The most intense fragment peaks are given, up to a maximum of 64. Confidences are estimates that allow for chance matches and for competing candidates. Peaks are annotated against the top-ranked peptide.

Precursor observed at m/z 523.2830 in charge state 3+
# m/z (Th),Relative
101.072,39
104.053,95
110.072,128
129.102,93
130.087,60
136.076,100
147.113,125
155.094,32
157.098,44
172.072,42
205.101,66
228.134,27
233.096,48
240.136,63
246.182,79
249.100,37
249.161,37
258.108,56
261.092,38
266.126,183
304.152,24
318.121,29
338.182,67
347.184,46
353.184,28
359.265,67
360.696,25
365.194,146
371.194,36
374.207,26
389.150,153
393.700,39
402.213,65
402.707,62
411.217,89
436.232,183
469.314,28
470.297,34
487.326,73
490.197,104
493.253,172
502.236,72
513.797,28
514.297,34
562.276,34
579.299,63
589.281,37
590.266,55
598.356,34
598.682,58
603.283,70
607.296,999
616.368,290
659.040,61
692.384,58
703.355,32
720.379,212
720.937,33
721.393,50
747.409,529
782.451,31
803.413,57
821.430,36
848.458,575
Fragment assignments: y1 (147.11); y2 (246.18); y3 (359.27); y4 (487.33); y5 (616.37); y6 (747.41); y6++ (374.21); y7 (848.46); b2 (266.13); b3 (365.19); b4 (436.23); b5 (493.25); b6 (607.30); b6++ (304.15); b7 (720.38); b7++ (360.70); b8 (821.43); b8++ (411.22); y1-H2O (129.10); y1-NH3 (130.09); y4-H2O (469.31); y4-NH3 (470.30); y5-H2O (598.36); b2-NH3 (249.10); b3-H2O (347.18); b6-H2O (589.28); b6-NH3 (590.27); b7-NH3 (703.36); b8-H2O (803.41); b8-H2O++ (402.21); b8-NH3++ (402.71); a6 (579.30); a7 (692.38); int(GN) (172.07); int(TM-CO) (205.10); int(QV) (228.13); int(TM) (233.10); int(EQ) (258.11); int(ME) (261.09); int(EQI-H2O) (353.18); int(EQI) (371.19); int(MEQ) (389.15); int(TMEQ) (490.20); int(MEQI) (502.24); immonium Q (101.07); immonium M (104.05); immonium H (110.07)
Best match: HQVAGNITMEQIVK
Conf.: secure
Mods: none
Molecular formula: C67H114N20O21S
Calculated mass: 1566.8188 Da
Precursor error: +5.3 ppm
Explained intensity: 87%
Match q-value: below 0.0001
Protein: Large ribosomal subunit protein uL11 (rpl11, P62445)
Residues: 92-105
Species: Methanococcus maripaludis
Observed mass: 1566.827 Da
Stretches of unproven order: H1-Q2

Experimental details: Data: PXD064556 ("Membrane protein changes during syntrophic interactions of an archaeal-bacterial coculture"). Species listed for the study: Nitratidesulfovibrio vulgaris str. Hildenborough and Methanococcus maripaludis S2. The protease here was trypsin. Instrument: Orbitrap Exploris 480; fragmentation: HCD.